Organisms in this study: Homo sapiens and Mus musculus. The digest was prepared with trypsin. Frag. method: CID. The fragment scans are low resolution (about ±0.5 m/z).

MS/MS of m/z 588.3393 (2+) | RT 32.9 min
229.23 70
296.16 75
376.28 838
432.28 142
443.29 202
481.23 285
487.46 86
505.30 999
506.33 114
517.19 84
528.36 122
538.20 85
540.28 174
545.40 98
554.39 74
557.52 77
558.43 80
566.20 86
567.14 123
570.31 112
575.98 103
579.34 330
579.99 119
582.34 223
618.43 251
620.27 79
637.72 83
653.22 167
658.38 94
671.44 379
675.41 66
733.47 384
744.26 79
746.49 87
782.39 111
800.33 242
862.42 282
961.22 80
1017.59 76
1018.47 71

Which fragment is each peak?
376.28 [y1], 505.30 [y2], 618.43 [y3], 733.47 [y4], 862.42 [y5], 481.23 [y6^2+], 443.29 [b4], 558.43 [b5], 671.44 [b6], 800.33 [b7], 296.16 [b3-18], 540.28 [b5-18], 782.39 [b7-18], 579.34 [precursor-18^2+], 506.33 [y2 iso1]

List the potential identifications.
LTVEDLEK[TMT6plex], almost certain

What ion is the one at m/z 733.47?
The annotation at m/z 733.47 is y4, which stands for the last 4 residues (DLEK), charge 1+.

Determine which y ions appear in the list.
y1, y2, y3, y4, y5 and y6.

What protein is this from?
Microtubule-associated protein RP/EB family member 1 (MAPRE1, Q15691, Homo sapiens), residues 205 to 212 (shared; other genes: 1).